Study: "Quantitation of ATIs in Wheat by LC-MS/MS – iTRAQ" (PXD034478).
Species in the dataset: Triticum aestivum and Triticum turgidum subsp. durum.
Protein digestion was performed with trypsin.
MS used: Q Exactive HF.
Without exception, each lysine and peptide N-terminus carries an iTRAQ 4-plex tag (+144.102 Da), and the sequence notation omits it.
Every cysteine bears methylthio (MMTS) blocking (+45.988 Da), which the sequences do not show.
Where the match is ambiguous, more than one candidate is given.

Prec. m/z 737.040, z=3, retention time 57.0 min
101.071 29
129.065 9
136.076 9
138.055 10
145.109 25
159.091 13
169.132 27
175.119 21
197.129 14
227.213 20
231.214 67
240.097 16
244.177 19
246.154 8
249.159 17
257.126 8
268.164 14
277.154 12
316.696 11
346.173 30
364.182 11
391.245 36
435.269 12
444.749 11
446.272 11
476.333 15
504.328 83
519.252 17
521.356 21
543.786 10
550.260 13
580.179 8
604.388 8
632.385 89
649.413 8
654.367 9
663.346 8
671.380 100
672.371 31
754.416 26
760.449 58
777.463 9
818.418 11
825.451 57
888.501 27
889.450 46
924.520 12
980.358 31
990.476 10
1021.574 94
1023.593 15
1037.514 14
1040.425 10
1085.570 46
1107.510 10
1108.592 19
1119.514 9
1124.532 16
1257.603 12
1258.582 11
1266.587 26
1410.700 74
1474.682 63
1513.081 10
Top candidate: VFLQQQCSPVAM(+15.99)PQSLAR, 99%
Molecular formula: C92[13C]3H157N26[15N]O27S3
Theoretical neutral mass: 2208.0975 Da
Share of listed intensity explained: 56%
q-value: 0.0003
Neutral mass: 2208.098 Da
Fragment assignments: y6 at 671.380 | y10-CH4SO at 1021.574 | b4 at 632.385 | b3 at 504.328 | b5 at 760.449 | y8-CH4SO at 825.451 | y8 at 889.450 | y10 at 1085.570 | b2 at 391.245 | immonium Q at 101.071 | b6 at 888.501 | y7-CH4SO at 754.416 | whole tag at 145.109 | y1 at 175.119 | b1 at 244.177 | b8 at 1124.532 | a3 at 476.333 | b7 at 1037.514 | PVA internal at 268.164 | y9-CH4SO at 924.520 | y12-CH4SO at 1257.603 | y7 at 818.418 | y4 at 446.272 | b8-NH3 at 1107.510 | y2 at 246.154 | a4 at 604.388